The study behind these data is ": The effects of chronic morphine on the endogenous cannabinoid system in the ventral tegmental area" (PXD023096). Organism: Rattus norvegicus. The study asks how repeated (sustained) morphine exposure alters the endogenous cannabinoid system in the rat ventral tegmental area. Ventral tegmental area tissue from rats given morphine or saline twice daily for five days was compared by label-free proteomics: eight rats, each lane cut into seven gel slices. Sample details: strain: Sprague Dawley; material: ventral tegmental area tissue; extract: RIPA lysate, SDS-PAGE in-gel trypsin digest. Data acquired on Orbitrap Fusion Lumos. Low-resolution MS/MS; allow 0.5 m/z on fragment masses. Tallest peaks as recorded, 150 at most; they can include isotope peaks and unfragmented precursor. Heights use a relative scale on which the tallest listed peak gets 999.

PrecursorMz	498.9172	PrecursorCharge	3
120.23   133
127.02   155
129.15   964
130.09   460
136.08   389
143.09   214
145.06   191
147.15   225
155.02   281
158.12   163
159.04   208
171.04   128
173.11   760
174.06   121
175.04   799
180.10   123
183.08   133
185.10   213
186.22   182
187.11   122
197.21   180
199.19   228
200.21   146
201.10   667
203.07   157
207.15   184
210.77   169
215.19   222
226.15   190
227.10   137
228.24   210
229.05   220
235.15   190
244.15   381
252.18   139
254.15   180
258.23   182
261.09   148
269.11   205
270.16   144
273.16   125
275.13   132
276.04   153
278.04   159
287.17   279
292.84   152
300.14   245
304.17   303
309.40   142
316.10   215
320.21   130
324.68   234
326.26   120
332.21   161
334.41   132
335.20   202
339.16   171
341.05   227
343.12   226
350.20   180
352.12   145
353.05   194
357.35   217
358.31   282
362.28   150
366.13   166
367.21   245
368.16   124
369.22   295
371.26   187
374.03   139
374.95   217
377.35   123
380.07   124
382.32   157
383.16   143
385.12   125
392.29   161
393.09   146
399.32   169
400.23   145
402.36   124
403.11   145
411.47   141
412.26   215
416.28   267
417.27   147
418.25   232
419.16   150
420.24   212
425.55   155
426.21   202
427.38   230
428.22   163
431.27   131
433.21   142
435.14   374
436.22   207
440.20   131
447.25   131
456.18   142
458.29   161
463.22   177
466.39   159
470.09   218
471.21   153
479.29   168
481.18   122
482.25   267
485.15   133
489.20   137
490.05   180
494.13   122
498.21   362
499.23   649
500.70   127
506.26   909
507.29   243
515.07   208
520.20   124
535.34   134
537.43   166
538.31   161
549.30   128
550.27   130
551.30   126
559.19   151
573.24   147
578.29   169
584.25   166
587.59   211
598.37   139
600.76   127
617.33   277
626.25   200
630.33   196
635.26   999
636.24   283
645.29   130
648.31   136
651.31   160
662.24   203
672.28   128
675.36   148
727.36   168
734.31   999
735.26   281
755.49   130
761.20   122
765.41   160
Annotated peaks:
- y5, 635.26
- y6, 734.31
- y4, 506.26
- y1, 175.04
- y3, 435.14
- y2, 304.17
- y5 iso1, 636.24
- y6 iso1, 735.26
- y4 iso1, 507.29
- b2, 228.24
- b6, 648.31
Possible sequences:
1. VKEGM[+15.9949]SIVEAMER [99%]
Calculated mass: 1493.7218 Da
Precursor error: +5.3 ppm
Share of listed intensity explained: 17%
From protein: Peptidyl-prolyl cis-trans isomerase A (Ppia, P10111)
Position in protein: 132-144
Species: Rattus norvegicus
Neutral mass: 1493.730 Da